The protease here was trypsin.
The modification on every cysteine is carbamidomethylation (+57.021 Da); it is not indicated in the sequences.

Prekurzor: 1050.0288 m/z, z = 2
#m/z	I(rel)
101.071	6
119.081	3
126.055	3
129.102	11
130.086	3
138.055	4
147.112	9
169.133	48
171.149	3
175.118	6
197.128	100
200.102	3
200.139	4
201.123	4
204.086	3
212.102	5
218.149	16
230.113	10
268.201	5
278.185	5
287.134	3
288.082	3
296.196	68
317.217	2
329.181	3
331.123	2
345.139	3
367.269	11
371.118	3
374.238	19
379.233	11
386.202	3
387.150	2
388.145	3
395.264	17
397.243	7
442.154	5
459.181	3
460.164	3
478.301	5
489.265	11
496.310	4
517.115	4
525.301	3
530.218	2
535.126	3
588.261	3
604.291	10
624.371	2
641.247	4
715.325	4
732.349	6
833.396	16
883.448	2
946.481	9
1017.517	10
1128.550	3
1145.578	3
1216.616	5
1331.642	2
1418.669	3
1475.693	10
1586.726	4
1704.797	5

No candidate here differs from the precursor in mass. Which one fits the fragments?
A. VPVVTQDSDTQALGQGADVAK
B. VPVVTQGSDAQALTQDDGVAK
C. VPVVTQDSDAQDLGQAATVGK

Choice B (VPVVTQGSDAQALTQDDGVAK). How many b and y ions does each candidate match? 10 for A, 22 for B and 8 for C.

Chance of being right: 0.99
What each peak is: y1 (147.112), y2 (218.149), y3 (317.217), y4 (374.238), y5 (489.265), y6 (604.291), y7 (732.349), y8 (833.396), y9 (946.481), y10 (1017.517), y11 (1145.578), y12 (1216.616), y13 (1331.642), y14 (1418.669), y15 (1475.693), y17 (1704.797), b2 (197.128), b3 (296.196), b4 (395.264), b5 (496.310), b6 (624.371), b9 (883.448), y1-18 (129.102), y1-17 (130.086), y2-18 (200.139), y2-17 (201.123), y7-17 (715.325), y11-17 (1128.550), y16-17 (1586.726), b3-18 (278.185), b5-18 (478.301), a2 (169.133), a3 (268.201), a4 (367.269), int. AQ (200.102), int. TQ-18 (212.102), int. TQ (230.113), int. TQG (287.134), int. DDG (288.082), int. VTQ (329.181), int. GSDA (331.123), int. TQD (345.139), int. VTQG (386.202), int. DDGV (387.150), int. QGSD (388.145), int. PVVT (397.243), int. TQDD (460.164), int. PVVTQ (525.301), imm(Q) (101.071)